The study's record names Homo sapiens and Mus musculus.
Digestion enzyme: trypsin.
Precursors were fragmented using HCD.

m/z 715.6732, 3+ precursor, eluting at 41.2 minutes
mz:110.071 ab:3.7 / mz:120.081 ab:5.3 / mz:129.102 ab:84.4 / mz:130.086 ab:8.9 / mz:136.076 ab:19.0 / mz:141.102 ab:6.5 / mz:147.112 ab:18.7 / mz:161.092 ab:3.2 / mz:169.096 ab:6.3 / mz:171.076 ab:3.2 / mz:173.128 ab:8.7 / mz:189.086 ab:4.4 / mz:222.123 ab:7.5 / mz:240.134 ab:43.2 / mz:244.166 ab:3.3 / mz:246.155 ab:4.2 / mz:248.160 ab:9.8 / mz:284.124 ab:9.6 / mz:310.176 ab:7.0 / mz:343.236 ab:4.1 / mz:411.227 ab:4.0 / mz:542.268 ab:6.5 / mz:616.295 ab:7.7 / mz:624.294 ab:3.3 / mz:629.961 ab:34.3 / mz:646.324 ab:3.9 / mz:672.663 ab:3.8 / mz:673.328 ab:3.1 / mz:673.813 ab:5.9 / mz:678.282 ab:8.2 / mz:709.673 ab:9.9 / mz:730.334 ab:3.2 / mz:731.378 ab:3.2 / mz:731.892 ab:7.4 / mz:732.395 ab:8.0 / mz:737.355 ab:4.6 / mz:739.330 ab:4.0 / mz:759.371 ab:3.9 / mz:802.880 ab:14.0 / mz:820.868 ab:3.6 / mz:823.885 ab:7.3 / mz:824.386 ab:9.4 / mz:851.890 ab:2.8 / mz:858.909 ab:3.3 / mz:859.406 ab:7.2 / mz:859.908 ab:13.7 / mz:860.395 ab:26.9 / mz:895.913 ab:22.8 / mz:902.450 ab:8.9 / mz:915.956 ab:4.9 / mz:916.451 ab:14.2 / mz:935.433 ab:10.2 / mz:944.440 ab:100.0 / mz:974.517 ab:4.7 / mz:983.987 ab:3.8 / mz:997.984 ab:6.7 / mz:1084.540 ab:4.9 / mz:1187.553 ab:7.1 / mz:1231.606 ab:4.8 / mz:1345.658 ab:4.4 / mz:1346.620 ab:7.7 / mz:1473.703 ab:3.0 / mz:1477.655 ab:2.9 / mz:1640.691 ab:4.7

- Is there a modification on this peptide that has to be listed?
  None.

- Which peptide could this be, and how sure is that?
  EKPADMQNFGLRTDMYTK (prob. 0.99)

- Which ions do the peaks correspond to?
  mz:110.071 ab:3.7 [unassigned] / mz:120.081 ab:5.3 [F immonium] / mz:129.102 ab:84.4 [y1-H2O] / mz:130.086 ab:8.9 [y1-NH3] / mz:136.076 ab:19.0 [Y immonium] / mz:141.102 ab:6.5 [unassigned] / mz:147.112 ab:18.7 [y1] / mz:161.092 ab:3.2 [unassigned] / mz:169.096 ab:6.3 [b3-H2O²⁺] / mz:171.076 ab:3.2 [unassigned] / mz:173.128 ab:8.7 [unassigned] / mz:189.086 ab:4.4 [unassigned] / mz:222.123 ab:7.5 [unassigned] / mz:240.134 ab:43.2 [b2-H2O] / mz:244.166 ab:3.3 [unassigned] / mz:246.155 ab:4.2 [unassigned] / mz:248.160 ab:9.8 [y2] / mz:284.124 ab:9.6 [internal-PAD] / mz:310.176 ab:7.0 [unassigned] / mz:343.236 ab:4.1 [unassigned] / mz:411.227 ab:4.0 [y3] / mz:542.268 ab:6.5 [y4] / mz:616.295 ab:7.7 [b11²⁺] / mz:624.294 ab:3.3 [unassigned] / mz:629.961 ab:34.3 [y16³⁺] / mz:646.324 ab:3.9 [unassigned] / mz:672.663 ab:3.8 [y17³⁺] / mz:673.328 ab:3.1 [y11²⁺] / mz:673.813 ab:5.9 [unassigned] / mz:678.282 ab:8.2 [unassigned] / mz:709.673 ab:9.9 [parent-H2O³⁺] / mz:730.334 ab:3.2 [unassigned] / mz:731.378 ab:3.2 [unassigned] / mz:731.892 ab:7.4 [unassigned] / mz:732.395 ab:8.0 [unassigned] / mz:737.355 ab:4.6 [y12²⁺] / mz:739.330 ab:4.0 [unassigned] / mz:759.371 ab:3.9 [unassigned] / mz:802.880 ab:14.0 [y13²⁺] / mz:820.868 ab:3.6 [unassigned] / mz:823.885 ab:7.3 [unassigned] / mz:824.386 ab:9.4 [unassigned] / mz:851.890 ab:2.8 [y14-NH3²⁺] / mz:858.909 ab:3.3 [b15-H2O²⁺] / mz:859.406 ab:7.2 [unassigned] / mz:859.908 ab:13.7 [unassigned] / mz:860.395 ab:26.9 [y14²⁺] / mz:895.913 ab:22.8 [y15²⁺] / mz:902.450 ab:8.9 [unassigned] / mz:915.956 ab:4.9 [unassigned] / mz:916.451 ab:14.2 [unassigned] / mz:935.433 ab:10.2 [y16-H2O²⁺] / mz:944.440 ab:100.0 [y16²⁺] / mz:974.517 ab:4.7 [unassigned] / mz:983.987 ab:3.8 [unassigned] / mz:997.984 ab:6.7 [unassigned] / mz:1084.540 ab:4.9 [y9] / mz:1187.553 ab:7.1 [unassigned] / mz:1231.606 ab:4.8 [y10] / mz:1345.658 ab:4.4 [y11] / mz:1346.620 ab:7.7 [unassigned] / mz:1473.703 ab:3.0 [y12] / mz:1477.655 ab:2.9 [unassigned] / mz:1640.691 ab:4.7 [unassigned]